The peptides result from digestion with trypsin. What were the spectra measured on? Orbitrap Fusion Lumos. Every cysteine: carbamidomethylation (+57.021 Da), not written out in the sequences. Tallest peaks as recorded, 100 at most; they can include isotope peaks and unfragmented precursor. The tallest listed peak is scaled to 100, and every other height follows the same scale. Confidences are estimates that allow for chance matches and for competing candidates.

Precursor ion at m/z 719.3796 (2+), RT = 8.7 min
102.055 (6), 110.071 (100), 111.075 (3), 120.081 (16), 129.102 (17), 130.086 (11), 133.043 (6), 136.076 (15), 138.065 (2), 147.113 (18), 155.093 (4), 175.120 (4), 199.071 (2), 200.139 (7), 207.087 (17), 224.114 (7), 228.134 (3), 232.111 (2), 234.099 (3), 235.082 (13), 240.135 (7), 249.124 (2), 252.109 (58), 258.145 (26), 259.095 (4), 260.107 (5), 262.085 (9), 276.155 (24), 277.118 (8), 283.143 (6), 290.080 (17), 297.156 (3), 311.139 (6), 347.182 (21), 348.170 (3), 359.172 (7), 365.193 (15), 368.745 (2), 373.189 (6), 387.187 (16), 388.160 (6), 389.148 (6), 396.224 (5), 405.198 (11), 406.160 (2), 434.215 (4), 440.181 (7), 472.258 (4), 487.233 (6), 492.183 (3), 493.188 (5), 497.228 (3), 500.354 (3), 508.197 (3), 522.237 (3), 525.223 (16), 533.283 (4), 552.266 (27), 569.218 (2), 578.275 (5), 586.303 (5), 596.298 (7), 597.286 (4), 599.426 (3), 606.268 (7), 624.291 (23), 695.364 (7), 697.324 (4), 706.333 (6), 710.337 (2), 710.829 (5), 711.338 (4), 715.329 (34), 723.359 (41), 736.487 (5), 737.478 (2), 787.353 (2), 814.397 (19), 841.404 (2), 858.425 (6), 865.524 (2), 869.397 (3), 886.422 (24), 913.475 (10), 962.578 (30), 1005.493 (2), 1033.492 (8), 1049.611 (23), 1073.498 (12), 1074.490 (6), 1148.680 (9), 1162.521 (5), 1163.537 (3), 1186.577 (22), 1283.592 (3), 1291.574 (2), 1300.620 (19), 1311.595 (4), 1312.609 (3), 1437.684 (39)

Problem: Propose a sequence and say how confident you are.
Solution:
- CEVSPEHVVLLR	0.99

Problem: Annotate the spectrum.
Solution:
  110.071 imm(H)
  962.578 y8
  1049.611 y9
  290.080 b2
  1148.680 y10
  262.085 a2
  102.055 imm(E)
  133.043 a1
  389.148 b3
  736.487 y6
  175.120 y1
  111.075 imm(H) M+1
  599.426 y5
  500.354 y4
  865.524 y7
  368.745 y6++

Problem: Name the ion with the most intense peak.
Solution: The peak at m/z 110.071 is imm(H): the immonium ion of histidine.

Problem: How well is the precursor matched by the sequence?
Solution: Theoretical m/z = 719.3796, thus error = 0.0 ppm.

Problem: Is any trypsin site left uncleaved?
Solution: Zero missed sites.

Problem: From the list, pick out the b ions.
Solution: b2 and b3.